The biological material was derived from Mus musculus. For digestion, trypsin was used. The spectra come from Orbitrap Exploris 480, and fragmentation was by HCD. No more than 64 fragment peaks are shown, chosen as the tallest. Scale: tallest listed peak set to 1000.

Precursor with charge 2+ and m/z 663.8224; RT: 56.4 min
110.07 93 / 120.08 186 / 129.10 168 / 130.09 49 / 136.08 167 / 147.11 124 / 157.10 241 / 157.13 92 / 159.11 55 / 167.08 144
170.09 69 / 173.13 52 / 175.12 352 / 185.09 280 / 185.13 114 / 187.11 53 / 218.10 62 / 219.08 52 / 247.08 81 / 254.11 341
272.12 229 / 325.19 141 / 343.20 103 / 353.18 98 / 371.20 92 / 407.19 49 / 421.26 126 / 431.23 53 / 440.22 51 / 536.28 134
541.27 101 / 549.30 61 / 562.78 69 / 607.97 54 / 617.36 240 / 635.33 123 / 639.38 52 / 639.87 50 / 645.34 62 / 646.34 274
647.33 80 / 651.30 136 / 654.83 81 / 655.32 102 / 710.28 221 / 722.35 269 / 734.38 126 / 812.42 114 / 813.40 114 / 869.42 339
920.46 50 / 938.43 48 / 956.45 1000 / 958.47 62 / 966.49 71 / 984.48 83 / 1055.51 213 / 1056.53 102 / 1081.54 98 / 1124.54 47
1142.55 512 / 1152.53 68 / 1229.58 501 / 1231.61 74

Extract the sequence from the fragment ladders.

Precursor m/z 663.8224 at 2+ works out to 1325.630 Da neutral mass.

From a start of water plus a proton (19.018), the y ions read from the C-terminal end:
y1 175.12: +156.10 = R
y3 421.26: +246.14 = possibly F + V (order not shown)
y4 536.28: +115.02 = D
y5 651.30: +115.02 = D
y6 722.35: +71.05 = A
y7 869.42: +147.07 = F
y8 956.45: +87.03 = S
y9 1055.51: +99.06 = V
y10 1142.55: +87.04 = S
y11 1229.58: +87.03 = S
Subtract the last y ion from the whole peptide (MH+): 97.06 = P

b series, N-terminal end first, starting from the mass of a proton (1.007):
b2 185.09: +184.08 = possibly P + S (order not shown)
b3 272.12: +87.03 = S
b4 371.20: +99.08 = V
b ion 1152.53: +781.33 = an unresolved gap
From: last b ion; to: whole peptide (MH+ - H2O); difference: 156.10 = R

Together the steps give PSSVSFADD{246.14}R, with each open stretch written as its mass.

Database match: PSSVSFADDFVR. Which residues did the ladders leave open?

Gap 246.14 -> FV (246.137)
Calculated mass 1325.625 Da; observed 1325.630 Da.

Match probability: 0.99
Fragment assignments: 175.12 y1, 421.26 y3, 536.28 y4, 651.30 y5, 722.35 y6, 869.42 y7, 956.45 y8, 1055.51 y9, 1142.55 y10, 1229.58 y11, 185.09 b2, 272.12 b3, 371.20 b4, 1152.53 b11, 1124.54 y10-H2O, 562.78 y10-H2O²⁺, 167.08 b2-H2O, 254.11 b3-H2O, 353.18 b4-H2O, 157.10 a2, 343.20 a4, 655.32 precursor-NH3²⁺, 159.11 SV-CO internal, 187.11 SV internal, 120.08 imm F